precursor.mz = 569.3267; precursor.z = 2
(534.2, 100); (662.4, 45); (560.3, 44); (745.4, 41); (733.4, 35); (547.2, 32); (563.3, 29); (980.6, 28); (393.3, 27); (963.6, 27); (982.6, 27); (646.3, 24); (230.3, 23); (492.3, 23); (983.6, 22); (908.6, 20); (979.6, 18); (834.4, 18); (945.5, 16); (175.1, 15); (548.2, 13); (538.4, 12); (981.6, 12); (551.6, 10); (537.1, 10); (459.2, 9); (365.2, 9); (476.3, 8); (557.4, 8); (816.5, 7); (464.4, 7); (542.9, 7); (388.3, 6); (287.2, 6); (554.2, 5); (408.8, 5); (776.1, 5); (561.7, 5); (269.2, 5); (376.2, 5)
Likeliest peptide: [TMT6plex]-YVAVATER (prob. 0.99)
Modified residues: a TMT 6/10/11-plex tag on the N-terminus
Calculated mass: 1136.6393 Da
Intensity explained: 53%
Cleavages seen: 7 of 7
Residues whose order the peaks leave open: none
Peak labels:
(534.2, 100) [unassigned]; (662.4, 45) [b4]; (560.3, 44) [prec-18^2]; (745.4, 41) [y7]; (733.4, 35) [b5]; (547.2, 32) [unassigned]; (563.3, 29) [b3]; (980.6, 28) [unassigned]; (393.3, 27) [b1]; (963.6, 27) [b7]; (982.6, 27) [unassigned]; (646.3, 24) [y6]; (230.3, 23) [unassigned]; (492.3, 23) [b2]; (983.6, 22) [unassigned]; (908.6, 20) [unassigned]; (979.6, 18) [unassigned]; (834.4, 18) [b6]; (945.5, 16) [b7-18]; (175.1, 15) [y1]; (548.2, 13) [unassigned]; (538.4, 12) [unassigned]; (981.6, 12) [unassigned]; (551.6, 10) [unassigned]; (537.1, 10) [unassigned]; (459.2, 9) [y4-17]; (365.2, 9) [a1]; (476.3, 8) [y4]; (557.4, 8) [y5-18]; (816.5, 7) [b6-18]; (464.4, 7) [a2]; (542.9, 7) [unassigned]; (388.3, 6) [y3-17]; (287.2, 6) [y2-17]; (554.2, 5) [unassigned]; (408.8, 5) [unassigned]; (776.1, 5) [unassigned]; (561.7, 5) [unassigned]; (269.2, 5) [unassigned]; (376.2, 5) [unassigned]

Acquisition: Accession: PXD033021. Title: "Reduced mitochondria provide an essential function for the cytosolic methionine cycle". In terms of species, the sample is from Paratrimastix pyriformis. Sample details: material: cells; tmt channels: differential centrifugation subcellular fractions (LOPIT). Protease: trypsin. The fragmentation method was CID, and the measurements were made on Orbitrap Fusion. Fragment tolerance: 0.5 m/z.